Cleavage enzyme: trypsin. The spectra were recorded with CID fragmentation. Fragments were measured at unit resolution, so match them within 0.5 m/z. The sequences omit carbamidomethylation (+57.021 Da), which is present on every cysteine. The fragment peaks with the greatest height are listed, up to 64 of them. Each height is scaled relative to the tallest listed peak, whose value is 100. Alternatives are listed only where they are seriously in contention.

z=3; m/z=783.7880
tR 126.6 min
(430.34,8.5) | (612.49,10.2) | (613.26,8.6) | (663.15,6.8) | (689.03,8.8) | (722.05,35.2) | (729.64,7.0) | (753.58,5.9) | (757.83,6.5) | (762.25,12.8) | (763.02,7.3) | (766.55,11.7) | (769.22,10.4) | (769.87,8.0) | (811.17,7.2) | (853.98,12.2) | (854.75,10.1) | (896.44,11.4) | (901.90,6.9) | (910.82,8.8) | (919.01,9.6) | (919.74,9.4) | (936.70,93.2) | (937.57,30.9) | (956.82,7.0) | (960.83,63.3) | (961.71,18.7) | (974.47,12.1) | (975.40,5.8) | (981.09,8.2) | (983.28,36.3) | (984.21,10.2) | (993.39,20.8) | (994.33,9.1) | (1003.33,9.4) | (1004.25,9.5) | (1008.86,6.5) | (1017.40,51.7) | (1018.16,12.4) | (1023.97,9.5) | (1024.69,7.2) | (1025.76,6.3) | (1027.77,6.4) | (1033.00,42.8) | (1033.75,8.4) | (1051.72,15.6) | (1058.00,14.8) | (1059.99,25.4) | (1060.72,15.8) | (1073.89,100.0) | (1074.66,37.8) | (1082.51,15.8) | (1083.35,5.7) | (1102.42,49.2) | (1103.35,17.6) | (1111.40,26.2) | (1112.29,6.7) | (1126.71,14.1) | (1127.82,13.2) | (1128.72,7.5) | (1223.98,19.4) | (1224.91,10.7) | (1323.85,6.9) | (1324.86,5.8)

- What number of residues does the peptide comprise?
  It has 22 residues.

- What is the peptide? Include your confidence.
  GEVVEELRLTPVAARLGELLGK (high)

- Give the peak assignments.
  y4 430.34, y7 729.64, y9 956.82, y10 1027.77, y12 1223.98, y13(2+) 663.15, y16(2+) 853.98, y17(2+) 919.01, y18(2+) 983.28, y19(2+) 1033.00, y20(2+) 1082.51, y20(3+) 722.05, b15(2+) 811.17, b17(2+) 896.44, b18(2+) 960.83, b19(2+) 1017.40, b20(2+) 1073.89, b21(2+) 1102.42, y19-H2O(2+) 1023.97, b11(2+) or y12(2+) 612.49, b10 or y11 1126.71, y12 M+1 1224.91

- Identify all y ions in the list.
  y4, y7, y9, y10, y12, y13, y16, y17, y18, y19 and y20.

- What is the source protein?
  Phosphoglycerate kinase (pgk, P40924), residues 65 to 86.

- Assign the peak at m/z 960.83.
  m/z 960.83, ion b18(2+), the first 18 residues (GEVVEELRLTPVAARLGE), charge 2+.